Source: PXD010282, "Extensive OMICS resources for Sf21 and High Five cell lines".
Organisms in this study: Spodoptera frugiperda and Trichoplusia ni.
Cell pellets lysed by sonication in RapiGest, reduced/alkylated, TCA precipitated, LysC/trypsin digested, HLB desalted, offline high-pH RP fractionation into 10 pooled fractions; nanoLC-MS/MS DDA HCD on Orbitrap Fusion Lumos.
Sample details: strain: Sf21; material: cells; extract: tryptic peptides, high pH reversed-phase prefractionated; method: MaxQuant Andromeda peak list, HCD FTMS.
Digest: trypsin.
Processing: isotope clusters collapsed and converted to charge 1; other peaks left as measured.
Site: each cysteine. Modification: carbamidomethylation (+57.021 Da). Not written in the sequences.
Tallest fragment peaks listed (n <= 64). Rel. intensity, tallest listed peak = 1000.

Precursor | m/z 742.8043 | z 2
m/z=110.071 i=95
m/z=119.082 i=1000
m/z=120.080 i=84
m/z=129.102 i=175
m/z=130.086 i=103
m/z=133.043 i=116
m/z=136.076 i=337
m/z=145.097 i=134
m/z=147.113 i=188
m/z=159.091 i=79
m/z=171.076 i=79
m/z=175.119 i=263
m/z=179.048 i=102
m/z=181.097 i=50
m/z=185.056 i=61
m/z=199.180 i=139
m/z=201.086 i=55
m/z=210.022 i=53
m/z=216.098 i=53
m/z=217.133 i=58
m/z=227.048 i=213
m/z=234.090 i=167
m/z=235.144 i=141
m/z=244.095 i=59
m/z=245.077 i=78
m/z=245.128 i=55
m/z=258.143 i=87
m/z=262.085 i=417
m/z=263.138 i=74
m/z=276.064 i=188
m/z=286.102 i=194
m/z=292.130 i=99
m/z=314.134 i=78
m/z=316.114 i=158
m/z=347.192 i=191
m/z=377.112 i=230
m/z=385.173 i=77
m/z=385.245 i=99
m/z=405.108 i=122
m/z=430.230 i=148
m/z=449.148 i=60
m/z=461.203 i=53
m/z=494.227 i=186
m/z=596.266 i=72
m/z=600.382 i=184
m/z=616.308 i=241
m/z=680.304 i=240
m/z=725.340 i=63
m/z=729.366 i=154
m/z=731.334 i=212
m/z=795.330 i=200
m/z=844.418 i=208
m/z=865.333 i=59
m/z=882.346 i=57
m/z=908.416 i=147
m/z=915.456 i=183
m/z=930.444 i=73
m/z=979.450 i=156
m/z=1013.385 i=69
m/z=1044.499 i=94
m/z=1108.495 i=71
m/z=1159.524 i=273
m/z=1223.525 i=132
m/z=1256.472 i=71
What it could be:
1) TCDEALDWM[Oxidation]AEK: 99%
Modified residues: oxidation on M9
Calculated monoisotopic mass: 1483.5959 Da
Explained intensity: 49%
Bond coverage: 9 of 11
Precursor neutral mass: 1483.594 Da
Fragment assignments: 129.102 [y1-18], 130.086 [y1-17], 133.043 [imm. C(cam)], 147.113 [y1], 159.091 [imm. W], 234.090 [a2], 258.143 [y2-18], 262.085 [b2], 316.114 [int. DEA], 347.192 [y3], 377.112 [b3], 405.108 [int. CDE], 430.230 [y4-64], 449.148 [int. DWM[Oxidation]], 494.227 [y4], 616.308 [y5-64], 680.304 [y5], 731.334 [y6-64], 795.330 [y6], 844.418 [y7-64], 908.416 [y7], 915.456 [y8-64], 979.450 [y8], 1044.499 [y9-64], 1108.495 [y9], 1159.524 [y10-64], 1223.525 [y10]